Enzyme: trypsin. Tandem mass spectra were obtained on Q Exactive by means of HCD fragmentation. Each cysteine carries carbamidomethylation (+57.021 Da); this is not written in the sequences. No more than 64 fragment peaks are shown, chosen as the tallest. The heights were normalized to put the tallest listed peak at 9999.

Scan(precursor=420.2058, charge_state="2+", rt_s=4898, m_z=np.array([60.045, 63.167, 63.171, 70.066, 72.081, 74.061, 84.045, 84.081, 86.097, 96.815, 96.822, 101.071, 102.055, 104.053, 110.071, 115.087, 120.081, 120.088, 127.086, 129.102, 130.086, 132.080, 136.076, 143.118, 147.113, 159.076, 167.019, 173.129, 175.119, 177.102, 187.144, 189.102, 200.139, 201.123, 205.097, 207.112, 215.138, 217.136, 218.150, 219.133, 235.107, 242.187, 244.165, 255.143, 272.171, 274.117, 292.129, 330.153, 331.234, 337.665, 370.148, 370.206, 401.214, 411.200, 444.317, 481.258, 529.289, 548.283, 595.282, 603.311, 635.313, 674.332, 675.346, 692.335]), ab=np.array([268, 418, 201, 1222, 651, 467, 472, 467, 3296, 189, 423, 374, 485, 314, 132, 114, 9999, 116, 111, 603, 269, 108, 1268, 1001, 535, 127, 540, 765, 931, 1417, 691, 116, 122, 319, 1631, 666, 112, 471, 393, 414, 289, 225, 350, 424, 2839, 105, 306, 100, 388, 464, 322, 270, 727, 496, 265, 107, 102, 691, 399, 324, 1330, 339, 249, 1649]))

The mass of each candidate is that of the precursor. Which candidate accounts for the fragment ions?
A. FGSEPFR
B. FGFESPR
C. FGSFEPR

C
Looking at matched b and y ions, we get 6 for A, 5 for B and 8 for C.

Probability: 0.99
Explained peaks: 60.045 (S immonium); 70.066 (P immonium); 84.045 (E-H2O immonium); 102.055 (E immonium); 120.081 (F immonium); 175.119 (y1); 177.102 (a2); 205.097 (b2); 207.112 (internal-SF-CO); 235.107 (internal-SF); 255.143 (y2-NH3); 272.171 (y2); 274.117 (b3-H2O); 292.129 (b3); 337.665 (y6-H2O 2+); 401.214 (y3); 411.200 (precursor-H2O 2+); 548.283 (y4); 635.313 (y5); 692.335 (y6)